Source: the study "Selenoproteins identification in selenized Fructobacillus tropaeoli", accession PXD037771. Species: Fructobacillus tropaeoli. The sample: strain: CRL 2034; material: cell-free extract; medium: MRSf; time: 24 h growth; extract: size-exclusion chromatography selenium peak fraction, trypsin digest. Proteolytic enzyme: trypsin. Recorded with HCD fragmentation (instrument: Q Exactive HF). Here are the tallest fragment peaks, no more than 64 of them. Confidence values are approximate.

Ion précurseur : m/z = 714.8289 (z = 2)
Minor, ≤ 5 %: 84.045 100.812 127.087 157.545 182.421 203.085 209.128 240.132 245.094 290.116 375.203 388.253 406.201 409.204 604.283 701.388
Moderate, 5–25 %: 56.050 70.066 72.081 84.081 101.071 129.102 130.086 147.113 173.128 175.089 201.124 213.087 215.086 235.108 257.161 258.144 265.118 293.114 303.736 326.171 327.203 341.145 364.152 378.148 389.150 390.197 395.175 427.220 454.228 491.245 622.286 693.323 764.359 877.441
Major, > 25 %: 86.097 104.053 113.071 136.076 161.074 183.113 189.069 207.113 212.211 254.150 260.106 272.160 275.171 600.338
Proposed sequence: GMAYELAAMTDQK
Assignment confidence: very high, 99%
Elemental formula: C60H97N15O21S2; Cleavages seen: 10 of 12; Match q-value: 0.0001; Taxon: Fructobacillus tropaeoli; Measured neutral mass: 1427.643 Da
Peak identities: Imm-E-H2O 84.045, Imm-K-NH3 84.081, Imm-L/I 86.097, Imm-Q 101.071, Imm-M 104.053, y1-H2O 129.102, y1-NH3 130.086, Imm-Y 136.076, y1 147.113, a2 161.074, int. MA-CO 175.089, b2 189.069, int. MA 203.085, int. AY-CO 207.113, int. AY 235.108, y2-H2O 257.161, y2-NH3 258.144, b3 260.106, int. YE-CO 265.118, y2 275.171, int. YE 293.114, int. AYE 364.152, y3 390.197, y4 491.245, y5 622.286, y6 693.323, y7 764.359, y8 877.441